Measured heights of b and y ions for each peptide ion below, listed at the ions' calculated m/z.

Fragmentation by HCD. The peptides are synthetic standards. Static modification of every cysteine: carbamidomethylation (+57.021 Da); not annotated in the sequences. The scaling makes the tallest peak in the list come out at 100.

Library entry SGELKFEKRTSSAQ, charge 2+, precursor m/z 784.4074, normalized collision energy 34
-----
[145.0608, 20] = b2
[147.0764, 15] = y1
[218.1135, 5] = y2
[274.1034, 96] = b3
[305.1456, 1] = y3
[387.1874, 16] = b4
[493.2253, 2] = y5
[515.2824, 3] = b5
[527.2698, 4] = y9++
[538.2984, 2] = b9++
[591.3173, 24] = y10++
[632.3383, 4] = b11++
[647.8593, 23] = y11++
[649.3264, 16] = y6
[662.3508, 12] = b6
[675.8542, 5] = b12++
[711.3728, 17] = b13++
[712.3806, 5] = y12++
[740.8914, 6] = y13++
[777.4213, 37] = y7
[791.3934, 7] = b7
[906.4639, 37] = y8
[1053.5323, 100] = y9
[1075.5895, 2] = b9
[1181.6273, 38] = y10
[1294.7114, 7] = y11
[1421.7383, 3] = b13
-----

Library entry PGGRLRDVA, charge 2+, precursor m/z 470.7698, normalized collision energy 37
-----
[155.0815, 9] = b2
[189.1234, 2] = y2
[212.1030, 1] = b3
[319.1983, 16] = b6++
[365.2219, 1] = y6++
[368.2041, 84] = b4
[376.7117, 100] = b7++
[393.7327, 3] = y7++
[422.2434, 7] = y8++
[426.2459, 10] = b8++
[460.2514, 3] = y4
[481.2881, 1] = b5
[573.3355, 10] = y5
[843.4796, 3] = y8
-----

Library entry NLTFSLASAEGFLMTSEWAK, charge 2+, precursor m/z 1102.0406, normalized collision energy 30
-----
[147.1128, 23] = y1
[218.1499, 21] = y2
[228.1343, 100] = b2
[329.1819, 55] = b3
[404.2292, 57] = y3
[476.2504, 21] = b4
[533.2719, 38] = y4
[563.2824, 25] = b5
[620.3038, 53] = y5
[721.3515, 74] = y6
[747.4036, 18] = b7
[852.3920, 65] = y7
[965.4761, 40] = y8
[1112.5444, 22] = y9
[1169.5659, 77] = y10
[1298.6085, 75] = y11
[1369.6456, 44] = y12
[1456.6777, 77] = y13
[1527.7148, 65] = y14
[1640.7988, 18] = y15
[1727.8309, 19] = y16
-----

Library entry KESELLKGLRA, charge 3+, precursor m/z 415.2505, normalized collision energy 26
-----
[246.1561, 2] = y2
[258.1448, 2] = b2
[272.6819, 17] = y5++
[329.2239, 7] = y6++
[359.2401, 4] = y3
[385.7660, 11] = y7++
[416.2616, 97] = y4
[443.2556, 3] = b8++
[450.2873, 4] = y8++
[474.2195, 9] = b4
[493.8033, 37] = y9++
[544.3566, 60] = y5
[558.3246, 100] = y10++
[587.3035, 21] = b5
[657.4406, 13] = y6
[700.3876, 12] = b6
[770.5247, 4] = y7
[899.5673, 1] = y8
-----

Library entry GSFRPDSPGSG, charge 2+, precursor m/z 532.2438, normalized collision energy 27
-----
[145.0608, 9] = b2
[163.0713, 39] = y2
[220.0928, 2] = y3
[317.1456, 67] = y4
[374.1747, 3] = b7++
[404.1776, 8] = y5
[422.7010, 19] = b8++
[448.2303, 22] = b4
[451.2118, 32] = b9++
[460.2170, 2] = y9++
[494.7278, 59] = b10++
[616.2573, 9] = y7
[660.3100, 21] = b6
[747.3420, 100] = b7
[772.3584, 6] = y8
[844.3948, 1] = b8
[901.4163, 51] = b9
[919.4268, 5] = y9
-----

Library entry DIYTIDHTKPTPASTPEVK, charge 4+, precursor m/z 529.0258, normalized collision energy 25
-----
[147.1128, 1] = y1
[229.1183, 14] = b2
[236.6419, 2] = y4++
[246.1812, 9] = y2
[414.7267, 9] = y8++
[472.2766, 8] = y4
[493.2293, 2] = b4
[513.7769, 2] = y10++
[540.9579, 2] = y15+++
[573.3243, 1] = y5
[574.6404, 13] = y16+++
[628.9949, 100] = y17+++
[660.3563, 5] = y6
[696.8777, 2] = y13++
[731.3934, 1] = y7
[754.3912, 3] = y14++
[810.9332, 3] = y15++
[821.4096, 3] = b15++
[828.4462, 7] = y8
[1026.5466, 1] = y10
-----

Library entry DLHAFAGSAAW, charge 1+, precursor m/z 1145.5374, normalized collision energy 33
-----
[205.0972, 6] = y1
[276.1343, 5] = y2
[366.1772, 85] = b3
[434.2034, 6] = y4
[437.2143, 100] = b4
[584.2827, 65] = b5
[655.3198, 48] = b6
[709.3304, 4] = y7
[712.3413, 20] = b7
[799.3734, 20] = b8
[870.4105, 19] = b9
[917.4265, 11] = y9
[941.4476, 21] = b10
-----

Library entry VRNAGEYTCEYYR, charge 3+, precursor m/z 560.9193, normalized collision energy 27
-----
[175.1190, 10] = y1
[249.6428, 2] = b5++
[256.1768, 2] = b2
[314.1641, 8] = b6++
[338.1823, 16] = y2
[370.2197, 2] = b3
[395.6631, 22] = y5++
[441.2568, 6] = b4
[446.2196, 16] = b8++
[498.2783, 15] = b5
[501.2456, 45] = y3
[526.2349, 2] = b9++
[527.7186, 6] = y7++
[590.7562, 1] = b10++
[627.3209, 100] = b6
[630.2882, 63] = y4
[790.3188, 94] = y5
[891.3665, 45] = y6
[1051.4625, 2] = b9
[1054.4298, 9] = y7
[1180.5051, 2] = b10
-----

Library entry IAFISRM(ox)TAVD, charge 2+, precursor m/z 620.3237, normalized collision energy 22
-----
[134.0448, 8] = y1
[185.1284, 27] = b2
[233.1132, 52] = y2
[304.1503, 5] = y3
[332.1969, 30] = b3
[405.1980, 2] = y4
[445.2809, 10] = b4
[468.7522, 15] = b8++
[504.2708, 100] = b9++
[528.2631, 32] = y9++
[532.3130, 2] = b5
[553.8050, 88] = b10++
[563.7817, 5] = y10++
[708.3345, 5] = y6
[795.3665, 38] = y7
[835.4495, 2] = b7
[908.4506, 25] = y8
[936.4971, 15] = b8
[1007.5342, 95] = b9
[1055.5190, 27] = y9
[1106.6027, 5] = b10
[1126.5562, 5] = y10
-----

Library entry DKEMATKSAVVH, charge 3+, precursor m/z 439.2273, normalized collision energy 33
-----
[156.0768, 100] = y1
[244.1292, 6] = b2
[255.1452, 15] = y2
[320.6925, 3] = y6++
[354.2136, 4] = y3
[371.2163, 2] = y7++
[373.1718, 5] = b3
[406.7349, 2] = y8++
[425.2507, 6] = y4
[472.2551, 4] = y9++
[481.7342, 1] = b9++
[504.2122, 3] = b4
[512.2827, 17] = y5
[536.7764, 7] = y10++
[575.2494, 3] = b5
[640.3777, 4] = y6
[676.2971, 2] = b6
[741.4254, 2] = y7
[812.4625, 2] = y8
-----

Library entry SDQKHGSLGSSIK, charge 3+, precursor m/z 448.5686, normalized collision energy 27
-----
[147.1128, 78] = y1
[203.0663, 56] = b2
[260.1969, 11] = y2
[298.6430, 20] = b5++
[302.6869, 8] = y6++
[327.1537, 21] = b6++
[331.1248, 8] = b3
[347.2289, 8] = y3
[370.6697, 28] = b7++
[427.2118, 22] = b8++
[434.2609, 14] = y4
[443.2431, 63] = y9++
[455.7225, 5] = b9++
[459.2198, 2] = b4
[491.2824, 100] = y5
[499.2385, 12] = b10++
[507.2906, 37] = y10++
[542.7545, 42] = b11++
[571.3198, 56] = y11++
[596.2787, 4] = b5
[599.2966, 14] = b12++
[604.3665, 41] = y6
[628.8333, 59] = y12++
[653.3002, 6] = b6
[691.3985, 25] = y7
[740.3322, 8] = b7
[748.4199, 56] = y8
[885.4789, 23] = y9
[1084.5018, 14] = b11
-----

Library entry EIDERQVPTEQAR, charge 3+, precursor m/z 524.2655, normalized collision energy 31
-----
[175.1190, 4] = y1
[243.1339, 2] = b2
[246.1561, 2] = y2
[351.1825, 29] = y6++
[374.2146, 8] = y3
[503.2572, 13] = y4
[542.7965, 4] = y9++
[604.3049, 23] = y5
[607.3178, 15] = y10++
[664.8313, 40] = y11++
[701.3577, 100] = y6
[721.3734, 2] = y12++
[771.3632, 11] = b6
[800.4261, 1] = y7
[870.4316, 8] = b7
-----

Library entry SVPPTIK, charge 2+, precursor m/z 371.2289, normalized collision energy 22
-----
[147.1128, 1] = y1
[187.1077, 22] = b2
[278.1787, 57] = y5++
[458.2973, 6] = y4
[555.3501, 100] = y5
-----

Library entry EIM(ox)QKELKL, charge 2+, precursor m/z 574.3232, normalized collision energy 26
-----
[132.1019, 16] = y1
[243.1339, 39] = b2
[260.1969, 78] = y2
[373.2809, 69] = y3
[453.2599, 100] = y7++
[508.7759, 23] = b8++
[509.8019, 41] = y8++
[630.4185, 28] = y5
[758.4771, 42] = y6
[775.3655, 32] = b6
[888.4495, 67] = b7
[905.5125, 70] = y7
-----